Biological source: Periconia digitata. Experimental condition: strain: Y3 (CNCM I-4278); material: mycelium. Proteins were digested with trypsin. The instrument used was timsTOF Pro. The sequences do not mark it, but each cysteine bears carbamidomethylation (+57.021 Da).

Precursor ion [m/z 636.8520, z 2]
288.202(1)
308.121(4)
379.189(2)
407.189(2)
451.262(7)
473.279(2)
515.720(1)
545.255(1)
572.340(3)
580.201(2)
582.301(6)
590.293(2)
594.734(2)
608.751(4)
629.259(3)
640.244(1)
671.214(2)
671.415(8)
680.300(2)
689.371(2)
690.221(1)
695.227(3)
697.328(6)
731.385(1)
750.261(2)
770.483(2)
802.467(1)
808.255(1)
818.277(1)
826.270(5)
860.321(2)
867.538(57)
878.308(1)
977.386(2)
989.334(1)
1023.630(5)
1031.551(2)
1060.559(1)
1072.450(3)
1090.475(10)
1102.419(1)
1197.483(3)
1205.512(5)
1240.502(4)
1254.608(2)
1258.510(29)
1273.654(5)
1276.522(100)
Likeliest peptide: LGAGTALVAWGTR
Match confidence: probable
Modifications: none
Precursor mass error: -7.2 ppm
Explained intensity: 2%
Cleavages seen: 4 of 12
From protein: N-acetyltransferase domain-containing protein (PDIGIT_LOCUS15266, A0A9W4XSK8)
Position in protein: 223-235
Observed mass: 1271.689 Da
What each peak is:
590.29: y5
1031.55: y10
689.37: y6
802.47: y7
Likely co-fragmented peptide: SYGVPVVVAINR [z=2] - y6 671.42, y7 770.48, y8 867.54, y10 1023.63